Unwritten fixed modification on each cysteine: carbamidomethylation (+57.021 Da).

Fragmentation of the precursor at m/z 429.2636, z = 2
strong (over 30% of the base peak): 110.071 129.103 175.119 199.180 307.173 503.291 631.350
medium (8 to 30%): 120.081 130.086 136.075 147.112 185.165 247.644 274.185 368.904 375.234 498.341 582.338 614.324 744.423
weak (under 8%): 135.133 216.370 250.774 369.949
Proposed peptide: LLQKNNK 0.85; alternatively other 0.15
Modifications: none | Chemical formula: C37H68N12O11 | Theoretical neutral mass: 856.5131 Da | Precursor mass error: -0.5 ppm | Share of listed intensity explained: 60% | Measured neutral mass: 856.513 Da | Order taken from the database: K4-N6
Annotated peaks: 147.112 [y1 +K] | 503.291 [y4 +KNN] | 631.350 [y5 +Q] | 744.423 [y6 +L] | 129.103 [y1-H2O] | 130.086 [y1-NH3] | 614.324 [y5-NH3] | 199.180 [a2]

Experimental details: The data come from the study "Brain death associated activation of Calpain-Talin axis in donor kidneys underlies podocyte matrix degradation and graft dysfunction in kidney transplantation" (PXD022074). The sample was sourced from Homo sapiens. The sample: run type: fraction series; material: kidney cortex biopsy, pooled; fraction: gel slice 07. The peptides come from proteins digested with trypsin. Instrument = Q Exactive HF.